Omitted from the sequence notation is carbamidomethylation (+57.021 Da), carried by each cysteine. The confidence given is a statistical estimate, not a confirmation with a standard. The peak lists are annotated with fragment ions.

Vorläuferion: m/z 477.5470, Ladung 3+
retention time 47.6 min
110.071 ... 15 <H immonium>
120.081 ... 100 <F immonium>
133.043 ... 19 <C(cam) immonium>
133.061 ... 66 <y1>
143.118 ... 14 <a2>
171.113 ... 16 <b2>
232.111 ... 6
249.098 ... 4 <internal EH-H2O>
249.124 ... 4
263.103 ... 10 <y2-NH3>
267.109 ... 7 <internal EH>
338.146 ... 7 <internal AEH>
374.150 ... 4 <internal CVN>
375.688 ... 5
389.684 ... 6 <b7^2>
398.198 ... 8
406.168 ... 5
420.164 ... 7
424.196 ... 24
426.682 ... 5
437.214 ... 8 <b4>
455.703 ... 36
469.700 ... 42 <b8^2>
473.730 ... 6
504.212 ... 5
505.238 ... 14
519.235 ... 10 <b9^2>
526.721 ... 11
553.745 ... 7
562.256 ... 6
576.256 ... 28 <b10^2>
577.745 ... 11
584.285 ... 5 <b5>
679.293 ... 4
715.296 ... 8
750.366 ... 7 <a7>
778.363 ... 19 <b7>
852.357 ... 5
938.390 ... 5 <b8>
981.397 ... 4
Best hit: VAEHFGHCVNFN
ID confidence: 99%
Mods: only the fixed ones
Elemental formula: C63H87N19O18S
Mass error: -0.4 ppm
Share of listed intensity explained: 68%
Precursor neutral mass: 1429.619 Da
Cleavage: one end was not made by the enzyme
Order not shown by the fragments: V1-A2, E3-H4, G6-H7

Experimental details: Digestion protease: trypsin. Mass spectrometer: Orbitrap Exploris 480. Fragmentation method: HCD.